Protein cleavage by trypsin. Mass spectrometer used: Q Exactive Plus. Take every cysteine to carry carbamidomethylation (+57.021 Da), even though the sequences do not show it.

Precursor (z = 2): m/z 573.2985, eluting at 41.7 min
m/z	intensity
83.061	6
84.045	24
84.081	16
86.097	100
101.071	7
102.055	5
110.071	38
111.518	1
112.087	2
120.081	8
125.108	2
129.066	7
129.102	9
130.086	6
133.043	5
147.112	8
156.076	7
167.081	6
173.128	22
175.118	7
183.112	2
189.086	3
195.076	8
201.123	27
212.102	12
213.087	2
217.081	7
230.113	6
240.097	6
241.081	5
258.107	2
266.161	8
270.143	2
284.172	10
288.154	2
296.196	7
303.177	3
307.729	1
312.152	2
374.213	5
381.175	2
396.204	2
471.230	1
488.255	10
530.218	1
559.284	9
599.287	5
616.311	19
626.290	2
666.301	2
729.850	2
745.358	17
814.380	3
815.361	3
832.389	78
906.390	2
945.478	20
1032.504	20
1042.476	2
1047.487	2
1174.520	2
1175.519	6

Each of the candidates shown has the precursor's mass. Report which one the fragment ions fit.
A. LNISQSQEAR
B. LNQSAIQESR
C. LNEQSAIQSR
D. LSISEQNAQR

D

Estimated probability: 0.99
Assigned peaks:
m/z 84.045: Imm-E-H2O
m/z 86.097: Imm-L/I
m/z 101.071: Imm-Q
m/z 102.055: Imm-E
m/z 112.087: Imm-R-NH3
m/z 173.128: a2
m/z 175.118: y1
m/z 183.112: b2-H2O
m/z 189.086: int. SE-CO
m/z 201.123: b2
m/z 217.081: int. SE
m/z 230.113: int. EQ-CO
m/z 240.097: int. EQ-H2O
m/z 258.107: int. EQ
m/z 270.143: int. SIS-H2O
m/z 288.154: int. SIS
m/z 296.196: b3-H2O
m/z 303.177: y2
m/z 374.213: y3
m/z 471.230: y4-NH3
m/z 488.255: y4
m/z 599.287: y5-NH3
m/z 616.311: y5
m/z 745.358: y6
m/z 814.380: y7-H2O
m/z 815.361: y7-NH3
m/z 832.389: y7
m/z 945.478: y8
m/z 1032.504: y9